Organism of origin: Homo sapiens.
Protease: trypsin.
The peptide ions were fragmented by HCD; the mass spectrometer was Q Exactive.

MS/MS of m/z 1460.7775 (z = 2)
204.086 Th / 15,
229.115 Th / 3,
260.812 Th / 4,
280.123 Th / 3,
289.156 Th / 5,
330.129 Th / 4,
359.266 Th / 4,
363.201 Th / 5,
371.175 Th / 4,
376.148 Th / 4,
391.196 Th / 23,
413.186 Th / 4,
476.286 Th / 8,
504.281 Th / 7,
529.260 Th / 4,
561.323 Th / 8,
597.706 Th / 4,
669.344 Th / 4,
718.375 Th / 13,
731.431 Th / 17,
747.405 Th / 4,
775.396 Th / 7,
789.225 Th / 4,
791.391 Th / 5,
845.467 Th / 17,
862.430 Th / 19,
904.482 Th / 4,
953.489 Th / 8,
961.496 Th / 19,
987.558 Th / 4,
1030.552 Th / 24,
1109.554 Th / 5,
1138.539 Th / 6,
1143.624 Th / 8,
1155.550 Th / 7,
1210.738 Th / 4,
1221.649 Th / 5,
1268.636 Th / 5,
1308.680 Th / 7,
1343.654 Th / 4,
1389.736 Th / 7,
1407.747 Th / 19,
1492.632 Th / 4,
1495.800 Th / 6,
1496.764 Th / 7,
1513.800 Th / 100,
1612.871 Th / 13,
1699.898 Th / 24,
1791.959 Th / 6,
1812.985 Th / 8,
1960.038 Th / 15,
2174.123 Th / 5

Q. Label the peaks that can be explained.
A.
  359.266 y(3) +LVK
  561.323 y(5) +SD
  731.431 y(7) +GI
  845.467 y(8) +N
  1030.552 y(10) +GQ
  1143.624 y(11) +L
  1513.800 y(14) +PC(+57.02)I
  1612.871 y(15) +V
  1699.898 y(16) +S
  1812.985 y(17) +L
  1960.038 y(18) +F
  391.196 b(4)
  504.281 b(5) +I
  747.405 b(7) +KD
  862.430 b(8) +D
  961.496 b(9) +V
  1221.649 b(11) +FL
  1308.680 b(12) +S
  1407.747 b(13) +V
  1495.800 y(14)-H2O
  1496.764 y(14)-NH3
  1389.736 b(13)-H2O
  363.201 a(4)
  476.286 a(5)
  330.129 int. DDV
  371.175 int. PC(+57.02)I

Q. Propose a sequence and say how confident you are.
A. GLYGIKDDVFLSVPC(+57.02)ILGQNGISDLVK
Est. probability: 99%

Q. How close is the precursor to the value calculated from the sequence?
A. That is an error of -0.4 ppm, since the calculated m/z is 1460.7781.

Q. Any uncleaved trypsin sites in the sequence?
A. 1: after K6.

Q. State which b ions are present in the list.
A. b4, b5, b7, b8, b9, b11, b12 and b13.